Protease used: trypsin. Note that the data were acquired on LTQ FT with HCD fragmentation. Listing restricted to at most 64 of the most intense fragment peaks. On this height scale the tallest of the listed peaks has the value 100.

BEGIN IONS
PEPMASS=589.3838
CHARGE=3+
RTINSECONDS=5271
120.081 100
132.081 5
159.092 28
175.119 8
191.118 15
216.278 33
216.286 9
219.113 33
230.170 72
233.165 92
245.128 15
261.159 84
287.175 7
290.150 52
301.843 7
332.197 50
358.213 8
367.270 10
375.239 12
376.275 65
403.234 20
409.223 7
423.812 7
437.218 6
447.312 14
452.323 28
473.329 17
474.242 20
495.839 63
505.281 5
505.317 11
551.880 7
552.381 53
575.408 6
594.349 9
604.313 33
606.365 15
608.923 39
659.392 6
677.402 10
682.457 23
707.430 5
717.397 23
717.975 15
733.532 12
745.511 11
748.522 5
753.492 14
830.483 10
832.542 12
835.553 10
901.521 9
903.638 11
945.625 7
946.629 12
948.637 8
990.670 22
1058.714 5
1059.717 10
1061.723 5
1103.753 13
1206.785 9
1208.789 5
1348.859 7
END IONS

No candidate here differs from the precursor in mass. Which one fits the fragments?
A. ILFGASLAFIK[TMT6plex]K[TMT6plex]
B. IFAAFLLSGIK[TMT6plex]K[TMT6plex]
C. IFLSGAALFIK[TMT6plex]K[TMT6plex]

Chosen: B (IFAAFLLSGIK[TMT6plex]K[TMT6plex]).

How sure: high
Identified fragments: {"120.081": "imm. F", "191.118": "int. FA-28", "219.113": "int. FA", "230.170": "whole tag", "233.165": "a(2)", "261.159": "b(2)", "290.150": "int. FAA", "332.197": "b(3)", "367.270": "y(2)^2", "375.239": "a(4)", "376.275": "y(1)", "403.234": "b(4)", "423.812": "y(3)^2", "437.218": "int. FAAF", "452.323": "y(4)^2", "495.839": "y(5)^2", "552.381": "y(6)^2", "608.923": "y(7)^2", "682.457": "y(8)^2", "717.975": "y(9)^2", "733.532": "y(2)", "753.492": "y(10)^2", "903.638": "y(4)", "990.670": "y(5)", "1103.753": "y(6)"}